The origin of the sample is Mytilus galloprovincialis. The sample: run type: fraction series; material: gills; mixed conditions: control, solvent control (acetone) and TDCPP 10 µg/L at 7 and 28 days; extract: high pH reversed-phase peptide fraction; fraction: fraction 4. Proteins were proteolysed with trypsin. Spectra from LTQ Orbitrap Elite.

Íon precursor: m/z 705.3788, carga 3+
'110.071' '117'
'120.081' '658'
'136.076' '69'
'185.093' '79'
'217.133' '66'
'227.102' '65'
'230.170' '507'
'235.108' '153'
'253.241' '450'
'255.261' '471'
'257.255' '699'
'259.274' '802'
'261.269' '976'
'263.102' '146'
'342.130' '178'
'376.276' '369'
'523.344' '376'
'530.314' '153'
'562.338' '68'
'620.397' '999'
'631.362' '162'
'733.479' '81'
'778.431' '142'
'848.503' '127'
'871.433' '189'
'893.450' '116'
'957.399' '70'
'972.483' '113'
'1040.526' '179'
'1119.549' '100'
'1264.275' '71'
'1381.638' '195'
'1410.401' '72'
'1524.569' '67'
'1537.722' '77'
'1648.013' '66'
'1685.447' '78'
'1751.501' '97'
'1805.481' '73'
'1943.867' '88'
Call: FDFTGK[TMT6plex]DPEDLPFK[TMT6plex] [almost certain]
Modifications: a TMT 6/10/11-plex tag on K6 and a TMT 6/10/11-plex tag on K14; Share of listed intensity explained: 45%; From protein: Proto-oncogene C-crk (MGAL_10B014423, A0A8B6EKI7); Protein positions: 115-128; Protein's organism: Mytilus galloprovincialis
Annotation: 120.081 F immonium | 230.170 whole tag | 235.108 a2 | 263.102 b2 | 342.130 internal DPE | 376.276 y1 | 523.344 y2 | 530.314 internal GK[TMT6plex]D | 620.397 y3 | 631.362 internal TGK[TMT6plex]D | 733.479 y4 | 848.503 y5 | 1040.526 b7 | 1381.638 b10